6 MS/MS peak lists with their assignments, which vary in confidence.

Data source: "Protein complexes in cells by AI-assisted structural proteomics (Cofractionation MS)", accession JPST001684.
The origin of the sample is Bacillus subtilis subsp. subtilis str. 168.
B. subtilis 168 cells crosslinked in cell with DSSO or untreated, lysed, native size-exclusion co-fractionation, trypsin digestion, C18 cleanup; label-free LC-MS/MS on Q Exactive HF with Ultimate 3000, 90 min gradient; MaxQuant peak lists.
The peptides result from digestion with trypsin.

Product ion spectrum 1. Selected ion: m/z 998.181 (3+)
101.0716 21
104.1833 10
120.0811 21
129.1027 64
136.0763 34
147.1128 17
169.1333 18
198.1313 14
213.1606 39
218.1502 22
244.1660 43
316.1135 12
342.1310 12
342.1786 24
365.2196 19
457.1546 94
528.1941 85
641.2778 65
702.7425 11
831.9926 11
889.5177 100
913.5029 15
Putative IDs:
1) [Gln->pyro-Glu]-QTEDAIVYSVKPLTDAEM[Oxidation]LPLSQVFAK 90%
Elemental formula: C135H214N30O44S
Bonds covered: 8 of 26
Measured neutral mass: 2991.521 Da
Residues whose order the peaks leave open: Q1-E3, V7-L19, P20-V24
Matched peaks:
- y1, 147.1128
- y2, 218.1502
- y3, 365.2196
- y8, 889.5177
- b3, 342.1310
- b4, 457.1546
- b5, 528.1941
- b6, 641.2778
- y1-H2O, 129.1027
- internal IV, 213.1606
- internal EDA, 316.1135
- immonium Q, 101.0716
- immonium F, 120.0811
- immonium Y, 136.0763

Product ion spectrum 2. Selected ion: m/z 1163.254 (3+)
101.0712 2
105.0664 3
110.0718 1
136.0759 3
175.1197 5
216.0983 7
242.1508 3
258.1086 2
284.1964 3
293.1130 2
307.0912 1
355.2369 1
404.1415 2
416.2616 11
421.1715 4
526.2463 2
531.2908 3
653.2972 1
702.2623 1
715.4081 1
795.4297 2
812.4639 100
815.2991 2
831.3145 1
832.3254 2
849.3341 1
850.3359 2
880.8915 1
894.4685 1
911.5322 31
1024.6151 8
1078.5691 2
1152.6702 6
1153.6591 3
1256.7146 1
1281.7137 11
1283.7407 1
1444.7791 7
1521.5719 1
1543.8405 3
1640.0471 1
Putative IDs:
1) SQSSNDTFPTAM[Oxidation]HVAAVLAVYEQLVPALDQLR 90%
Elemental formula: C153H243N41O50S
Bonds covered: 13 of 31
Measured neutral mass: 3486.740 Da
Residues whose order the peaks leave open: S1-Q2, S3-V17, L18-A19, A27-L28, Q30-L31
Matched peaks:
- y1, 175.1197
- y3, 416.2616
- y4, 531.2908
- y6, 715.4081
- y7, 812.4639
- y8, 911.5322
- y9, 1024.6151
- y10, 1152.6702
- y11, 1281.7137
- y12, 1444.7791
- y13, 1543.8405
- b2, 216.0983
- b17 2+, 880.8915
- y7-NH3, 795.4297
- b7-H2O, 702.2623
- b8-H2O, 849.3341
- internal QL, 242.1508
- internal EQ, 258.1086
- internal AVL, 284.1964
- internal YE, 293.1130
- internal AAVL, 355.2369
- internal SSND, 404.1415
- internal YEQ, 421.1715
- immonium Q, 101.0712
- immonium H, 110.0718
- immonium Y, 136.0759

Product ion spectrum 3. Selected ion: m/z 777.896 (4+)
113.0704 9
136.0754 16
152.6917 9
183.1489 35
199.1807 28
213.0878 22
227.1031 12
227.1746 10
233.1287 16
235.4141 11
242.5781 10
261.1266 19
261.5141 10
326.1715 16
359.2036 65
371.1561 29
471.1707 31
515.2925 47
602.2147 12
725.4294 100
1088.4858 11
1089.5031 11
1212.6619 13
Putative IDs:
1) ILPEEDMPYLPDGTPIDIM[Oxidation]LNPLGVPSR 55%
2) ILPEEDM[Oxidation]PYLPDGTPIDIMLNPLGVPSR 5%
The fragments leave the site open.
Measured neutral mass: 3107.555 Da
Matched peaks (best match):
- y3, 359.2036
- y5, 515.2925
- y7, 725.4294
- y11, 1212.6619
- b2, 227.1746
- b9, 1088.4858
- a2, 199.1807
- internal PD, 213.0878
- internal PE, 227.1031
- internal IM[Oxidation], 261.1266
- internal LPD, 326.1715
- internal PDGT, 371.1561
- internal PEED, 471.1707
- internal PEEDM, 602.2147
- immonium Y, 136.0754

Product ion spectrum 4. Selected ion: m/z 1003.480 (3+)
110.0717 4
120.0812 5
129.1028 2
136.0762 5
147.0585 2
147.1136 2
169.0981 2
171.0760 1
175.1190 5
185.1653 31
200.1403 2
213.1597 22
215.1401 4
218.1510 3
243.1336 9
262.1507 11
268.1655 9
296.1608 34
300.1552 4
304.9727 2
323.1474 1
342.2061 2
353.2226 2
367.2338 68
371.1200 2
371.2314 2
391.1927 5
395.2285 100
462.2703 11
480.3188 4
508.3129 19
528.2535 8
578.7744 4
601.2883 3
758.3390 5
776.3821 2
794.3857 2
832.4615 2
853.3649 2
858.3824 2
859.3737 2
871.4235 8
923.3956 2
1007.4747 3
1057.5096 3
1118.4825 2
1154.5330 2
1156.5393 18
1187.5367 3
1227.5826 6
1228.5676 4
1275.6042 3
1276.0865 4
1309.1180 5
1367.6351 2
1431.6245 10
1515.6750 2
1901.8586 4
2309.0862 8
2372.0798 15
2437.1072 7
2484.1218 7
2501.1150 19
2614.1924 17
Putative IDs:
1) [Gln->pyro-Glu]-QALVIEGSDVLANHFGM[Oxidation]APGMLTEHESR 99%
Elemental formula: C129H202N36O43S2
Bonds covered: 15 of 27
Measured neutral mass: 3007.418 Da
Residues whose order the peaks leave open: Q1-L3, G7-V10, L11-N13, H14-F15, G16-M17, P19-M21, T23-E24
Matched peaks:
- y1, 175.1190
- y2, 262.1507
- y3, 391.1927
- y4, 528.2535
- y6, 758.3390
- y7, 871.4235
- y10, 1156.5393
- y10 2+, 578.7744
- y11, 1227.5826
- y13, 1431.6245
- y15 2+, 858.3824
- y18 2+, 1007.4747
- y22, 2372.0798
- y23, 2501.1150
- y24, 2614.1924
- b3, 296.1608
- b4, 395.2285
- b5, 508.3129
- y13-CH4SO, 1367.6351
- y23-CH4SO, 2437.1072
- y23-NH3, 2484.1218
- a3, 268.1655
- a4, 367.2338
- a5, 480.3188
- internal AP, 169.0981
- internal LV-CO, 185.1653
- internal LV, 213.1597
- internal LT, 215.1401
- internal IE, 243.1336
- internal IEG, 300.1552
- internal ANH, 323.1474
- immonium H, 110.0717
- immonium F, 120.0812

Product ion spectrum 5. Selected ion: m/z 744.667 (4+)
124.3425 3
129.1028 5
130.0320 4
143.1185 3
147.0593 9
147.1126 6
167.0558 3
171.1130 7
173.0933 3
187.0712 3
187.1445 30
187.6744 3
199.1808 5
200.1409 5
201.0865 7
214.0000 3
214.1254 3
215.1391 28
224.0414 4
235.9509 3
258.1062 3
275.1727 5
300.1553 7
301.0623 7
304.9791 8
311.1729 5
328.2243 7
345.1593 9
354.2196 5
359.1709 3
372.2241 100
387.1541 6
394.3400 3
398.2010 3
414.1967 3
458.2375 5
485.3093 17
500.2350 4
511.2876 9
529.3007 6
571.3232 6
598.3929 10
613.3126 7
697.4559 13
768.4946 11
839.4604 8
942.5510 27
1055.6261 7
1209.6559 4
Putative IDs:
1) TLISNPVNIADAVAEADLLIC[+71.0371]AVLIPGAK 90%
Measured neutral mass: 2974.639 Da
Matched peaks:
- y1, 147.1126
- y3, 275.1727
- y4, 372.2241
- y5, 485.3093
- y6, 598.3929
- y7, 697.4559
- y8, 768.4946
- y9, 942.5510
- y10, 1055.6261
- b2, 215.1391
- b3, 328.2243
- b5, 529.3007
- b8, 839.4604
- b12, 1209.6559
- y1-H2O, 129.1028
- y2-H2O, 200.1409
- b5-H2O, 511.2876
- a2, 187.1445
- internal AV-CO, 143.1185
- internal AV, 171.1130
- internal AE-CO, 173.0933
- internal AD, 187.0712
- internal AE, 201.0865
- internal ADA, 258.1062
- internal IAD, 300.1553
- internal NPV, 311.1729
- internal C[+71.0371]AV, 345.1593
- internal AEAD, 387.1541
- internal SNPV, 398.2010
- internal NIAD, 414.1967

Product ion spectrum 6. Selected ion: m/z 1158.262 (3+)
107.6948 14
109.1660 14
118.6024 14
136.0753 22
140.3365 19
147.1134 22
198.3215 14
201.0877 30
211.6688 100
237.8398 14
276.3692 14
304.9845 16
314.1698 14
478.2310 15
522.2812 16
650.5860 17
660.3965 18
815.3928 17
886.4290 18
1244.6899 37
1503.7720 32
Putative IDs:
1) AEIMEQIAPSGPIYQAGTLSGNPLAMTAGLETLK 60%
Measured neutral mass: 3471.764 Da
Matched peaks:
- y1, 147.1134
- y6, 660.3965
- y12, 1244.6899
- b2, 201.0877
- b3, 314.1698
- b7, 815.3928
- b8, 886.4290
- immonium Y, 136.0753